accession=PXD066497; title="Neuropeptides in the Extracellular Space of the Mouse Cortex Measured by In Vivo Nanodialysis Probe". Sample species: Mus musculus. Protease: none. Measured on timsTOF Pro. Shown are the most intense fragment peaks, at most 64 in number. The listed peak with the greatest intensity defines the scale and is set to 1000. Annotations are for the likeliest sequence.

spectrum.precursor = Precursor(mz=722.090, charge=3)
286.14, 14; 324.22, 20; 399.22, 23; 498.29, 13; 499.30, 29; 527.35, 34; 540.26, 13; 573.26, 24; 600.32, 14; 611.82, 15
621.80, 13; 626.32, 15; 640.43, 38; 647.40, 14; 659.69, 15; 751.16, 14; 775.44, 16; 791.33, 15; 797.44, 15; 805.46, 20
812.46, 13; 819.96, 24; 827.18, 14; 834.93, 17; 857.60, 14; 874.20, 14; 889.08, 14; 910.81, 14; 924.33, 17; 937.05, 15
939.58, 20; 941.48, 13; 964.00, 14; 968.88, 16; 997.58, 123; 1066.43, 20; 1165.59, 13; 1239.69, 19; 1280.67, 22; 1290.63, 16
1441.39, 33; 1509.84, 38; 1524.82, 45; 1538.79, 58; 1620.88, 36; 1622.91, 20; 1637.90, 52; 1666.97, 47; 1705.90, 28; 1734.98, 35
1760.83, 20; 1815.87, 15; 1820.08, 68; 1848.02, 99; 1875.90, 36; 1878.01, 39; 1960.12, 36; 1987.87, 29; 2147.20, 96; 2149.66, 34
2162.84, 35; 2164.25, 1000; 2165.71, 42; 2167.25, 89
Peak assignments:
527.35  y5+
640.43  y6+
939.58  y9+
1666.97  y15+
997.58  y18++
286.14  b3+
399.22  b4+
498.29  b5+
1524.82  b14+
1637.90  b15+
1734.98  b16+
1848.02  b17+
1620.88  b15-NH3+
2164.25  precursor+
Interpretation: GLDIVKELKDNGELLPILKG [very likely, 90%]
Modified residues: none; Matched intensity: 56%; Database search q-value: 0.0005; Protein match: Glutaredoxin-3 (Glrx3, Q9CQM9); Taxon: Mus musculus; Observed mass: 2163.248 Da